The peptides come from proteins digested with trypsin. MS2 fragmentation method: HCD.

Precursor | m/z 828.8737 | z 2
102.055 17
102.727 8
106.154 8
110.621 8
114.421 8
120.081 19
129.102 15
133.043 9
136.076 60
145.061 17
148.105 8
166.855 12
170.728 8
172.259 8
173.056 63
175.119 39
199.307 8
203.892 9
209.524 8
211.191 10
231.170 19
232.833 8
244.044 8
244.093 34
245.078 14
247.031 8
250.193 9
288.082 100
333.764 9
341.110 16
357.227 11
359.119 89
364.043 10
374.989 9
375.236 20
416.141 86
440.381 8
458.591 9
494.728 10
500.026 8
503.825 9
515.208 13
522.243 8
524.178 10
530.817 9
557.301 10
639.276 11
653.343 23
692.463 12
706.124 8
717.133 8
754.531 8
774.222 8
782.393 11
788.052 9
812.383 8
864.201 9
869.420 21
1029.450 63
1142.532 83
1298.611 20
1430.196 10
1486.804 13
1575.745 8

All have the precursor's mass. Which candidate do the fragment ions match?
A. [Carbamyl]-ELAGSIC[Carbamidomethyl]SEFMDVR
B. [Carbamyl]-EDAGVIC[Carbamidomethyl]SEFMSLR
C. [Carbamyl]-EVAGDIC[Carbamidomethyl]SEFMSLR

B fits best.

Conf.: 99%
Identified fragments: E immonium 102.055, F immonium 120.081, C(cam) immonium 133.043, a1 145.061, b1 173.056, y1 175.119, int DAG 244.093, b2 288.082, b3-H2O 341.110, y3-H2O 357.227, b3 359.119, y3 375.236, b4 416.141, b5 515.208, int C[Carbamidomethyl]SEF 524.178, y5 653.343, y6 782.393, y7 869.420, y8 1029.450, y9 1142.532, y11 1298.611